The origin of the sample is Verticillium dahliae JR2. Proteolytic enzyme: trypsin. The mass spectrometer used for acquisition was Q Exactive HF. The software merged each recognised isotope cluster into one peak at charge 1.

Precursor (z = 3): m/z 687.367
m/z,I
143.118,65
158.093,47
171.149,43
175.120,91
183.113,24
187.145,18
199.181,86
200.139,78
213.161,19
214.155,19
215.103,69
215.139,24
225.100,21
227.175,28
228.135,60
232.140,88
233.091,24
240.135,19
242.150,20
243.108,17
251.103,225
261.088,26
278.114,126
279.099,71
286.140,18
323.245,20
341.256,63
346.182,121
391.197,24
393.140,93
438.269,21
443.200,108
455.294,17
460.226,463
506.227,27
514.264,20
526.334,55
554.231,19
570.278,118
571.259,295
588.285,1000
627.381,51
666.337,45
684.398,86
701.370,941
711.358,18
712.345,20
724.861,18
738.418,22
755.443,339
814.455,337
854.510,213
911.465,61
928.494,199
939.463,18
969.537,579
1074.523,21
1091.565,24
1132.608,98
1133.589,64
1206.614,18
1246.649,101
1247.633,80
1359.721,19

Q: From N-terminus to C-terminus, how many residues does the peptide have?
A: A total of 19 residues.

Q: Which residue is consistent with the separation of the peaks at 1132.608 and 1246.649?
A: The gap amounts to 114.041; the matching residue is asparagine (N) at residue mass 114.043.

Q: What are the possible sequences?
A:
1) KLVNATGAVDYNLLQNNGR: 0.99

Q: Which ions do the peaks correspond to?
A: 158.093 y1-17, 175.120 y1, 199.181 internal LL-28, 200.139 internal NL-28, 213.161 internal LV, 214.155 internal LQ-28, 215.103 internal VD, 227.175 internal LL, 228.135 internal NL, 232.140 y2, 242.150 internal LQ, 243.108 internal QN, 251.103 internal DY-28, 278.114 internal YN, 279.099 internal DY, 286.140 internal AVD, 323.245 b3-18, 341.256 b3, 346.182 y3, 391.197 internal YNL, 393.140 internal DYN, 438.269 b4-17, 443.200 y4-17, 455.294 b4, 460.226 y4, 506.227 internal DYNL, 526.334 b5, 571.259 y5-17, 588.285 y5, 627.381 b6, 684.398 b7, 701.370 y6, 738.418 b8-17, 755.443 b8, 814.455 y7, 854.510 b9, 911.465 y8-17, 928.494 y8, 969.537 b10, 1074.523 y9-17, 1091.565 y9, 1132.608 b11, 1246.649 b12, 1359.721 b13

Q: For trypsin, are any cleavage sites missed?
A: 1, after K1.

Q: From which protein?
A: Adenosine 5'-monophosphoramidase HNT1 (BJF96_g9035, A0A2J8F976), residues 70 to 88.

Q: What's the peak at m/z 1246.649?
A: That's b12 at m/z 1246.649, in other words the first 12 residues (KLVNATGAVDYN), charge 1+.

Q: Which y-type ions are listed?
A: y1, y2, y3, y4, y5, y6, y7, y8 and y9.